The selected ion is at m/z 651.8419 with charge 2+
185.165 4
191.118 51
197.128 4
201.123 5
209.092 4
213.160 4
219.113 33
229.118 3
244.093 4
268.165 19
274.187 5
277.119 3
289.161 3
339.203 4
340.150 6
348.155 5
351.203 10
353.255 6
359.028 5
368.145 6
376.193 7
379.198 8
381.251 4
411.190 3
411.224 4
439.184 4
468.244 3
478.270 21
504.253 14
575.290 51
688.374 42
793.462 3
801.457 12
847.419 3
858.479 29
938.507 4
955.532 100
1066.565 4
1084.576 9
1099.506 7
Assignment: AFEPGLLAQSNR (prob. 99%)
Formula: C57H91N17O18
Theoretical neutral mass: 1301.6728 Da
Error: -2.7 ppm
Share of listed intensity explained: 80%
Cleavages seen: 9 of 11
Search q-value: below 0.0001
Protein: Magnesium-chelatase 38 kDa subunit (bchI, Q93SW1)
Residues: 170-181
Measured neutral mass: 1301.669 Da
Assignments:
- y9+, 955.53
- a2+, 191.12
- y5+, 575.29
- y6+, 688.37
- b2+, 219.11
- y8+, 858.48
- y9++, 478.27
- int PGL, 268.17
- y4+, 504.25
- y7+, 801.46
- y10+, 1084.58
- y3+, 376.19
- b3+, 348.16
- int PGLL, 381.25
- y9-NH3+, 938.51
- y10-H2O+, 1066.57
- y2+, 289.16
- int FE, 277.12

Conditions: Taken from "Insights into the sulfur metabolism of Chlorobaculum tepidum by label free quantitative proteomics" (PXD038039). Sample origin: Chlorobaculum tepidum TLS. The sample: material: whole cell lysate; time: 20 hours post incubation. Enzymatic digestion was performed using trypsin. Precursors were fragmented using HCD.